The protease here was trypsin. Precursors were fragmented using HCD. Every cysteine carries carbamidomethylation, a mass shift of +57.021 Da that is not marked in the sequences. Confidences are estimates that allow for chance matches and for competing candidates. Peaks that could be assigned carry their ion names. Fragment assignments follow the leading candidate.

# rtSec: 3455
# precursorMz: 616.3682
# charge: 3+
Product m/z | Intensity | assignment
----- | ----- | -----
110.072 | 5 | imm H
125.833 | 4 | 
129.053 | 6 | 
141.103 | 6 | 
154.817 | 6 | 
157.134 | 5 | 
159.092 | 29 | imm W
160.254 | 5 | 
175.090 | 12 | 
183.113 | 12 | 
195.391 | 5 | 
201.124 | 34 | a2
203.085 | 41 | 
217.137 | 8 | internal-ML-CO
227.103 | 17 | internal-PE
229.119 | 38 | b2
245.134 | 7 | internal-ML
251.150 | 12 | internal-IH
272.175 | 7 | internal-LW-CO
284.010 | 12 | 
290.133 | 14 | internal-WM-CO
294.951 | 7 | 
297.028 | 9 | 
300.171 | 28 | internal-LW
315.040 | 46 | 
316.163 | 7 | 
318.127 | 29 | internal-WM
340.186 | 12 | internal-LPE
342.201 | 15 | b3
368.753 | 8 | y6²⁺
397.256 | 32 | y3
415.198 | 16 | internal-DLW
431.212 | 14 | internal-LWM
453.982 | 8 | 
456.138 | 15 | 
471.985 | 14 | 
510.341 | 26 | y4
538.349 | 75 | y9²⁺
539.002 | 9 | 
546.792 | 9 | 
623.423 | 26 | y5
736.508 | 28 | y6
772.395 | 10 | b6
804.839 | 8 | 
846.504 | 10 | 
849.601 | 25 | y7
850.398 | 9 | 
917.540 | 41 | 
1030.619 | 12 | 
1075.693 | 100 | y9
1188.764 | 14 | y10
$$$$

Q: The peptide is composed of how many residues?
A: The peptide is 15 residues long.

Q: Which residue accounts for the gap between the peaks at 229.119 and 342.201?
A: The separation is 113.082, consistent with leucine or isoleucine (L/I) at residue mass 113.084.

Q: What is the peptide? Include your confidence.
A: LDLWMLPEILIIHLK
Match confidence: high

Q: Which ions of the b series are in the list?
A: b2, b3 and b6.

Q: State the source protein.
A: Ubiquitin carboxyl-terminal hydrolase 11 (USP11, P51784), residues 815 to 829.

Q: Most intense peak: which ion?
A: Peak m/z 1075.693 -> y9: the last 9 residues (PEILIIHLK), charge 1+.